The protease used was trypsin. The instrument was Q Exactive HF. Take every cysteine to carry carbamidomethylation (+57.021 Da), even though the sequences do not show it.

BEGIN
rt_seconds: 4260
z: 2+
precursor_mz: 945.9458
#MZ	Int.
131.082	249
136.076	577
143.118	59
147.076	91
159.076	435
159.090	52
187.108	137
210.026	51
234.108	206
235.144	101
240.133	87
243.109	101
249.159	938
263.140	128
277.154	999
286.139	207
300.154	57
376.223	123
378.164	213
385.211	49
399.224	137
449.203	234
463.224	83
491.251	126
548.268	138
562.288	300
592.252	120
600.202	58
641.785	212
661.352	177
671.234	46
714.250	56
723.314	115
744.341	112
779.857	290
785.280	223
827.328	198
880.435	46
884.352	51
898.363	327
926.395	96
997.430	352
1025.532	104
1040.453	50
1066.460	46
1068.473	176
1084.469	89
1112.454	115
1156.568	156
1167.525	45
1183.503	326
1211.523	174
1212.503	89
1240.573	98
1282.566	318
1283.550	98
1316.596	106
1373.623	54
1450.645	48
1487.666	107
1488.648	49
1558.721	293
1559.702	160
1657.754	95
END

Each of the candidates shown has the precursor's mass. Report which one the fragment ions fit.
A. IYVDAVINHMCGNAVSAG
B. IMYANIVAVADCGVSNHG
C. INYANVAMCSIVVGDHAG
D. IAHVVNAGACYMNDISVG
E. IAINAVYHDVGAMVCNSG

Candidate A. Matching b and y ions: 16 for A, 0 for B, 1 for C, 1 for D and 0 for E.

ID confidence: very high
Annotation: 277.154 [b2+], 249.159 [a2+], 136.076 [immonium Y], 159.076 [int SA], 562.288 [b5+], 1558.721 [b14+], 779.857 [b14++], 131.082 [int SA-CO], 449.203 [int YVDA], 378.164 [int YVD], 286.139 [int VDA], 234.108 [y3+], 661.352 [b6+], 1156.568 [b10+], 187.108 [int VS], 399.224 [int DAVI], 263.140 [int YV], 491.251 [b4+], 376.223 [b3+], 744.341 [b13++], 1487.666 [b13+], 1316.596 [b11+], 1025.532 [b9+], 243.109 [int GNA], 235.144 [int YV-CO], 1657.754 [b15+], 147.076 [y2+], 1212.503 [y12-H2O+], 1373.623 [b12+]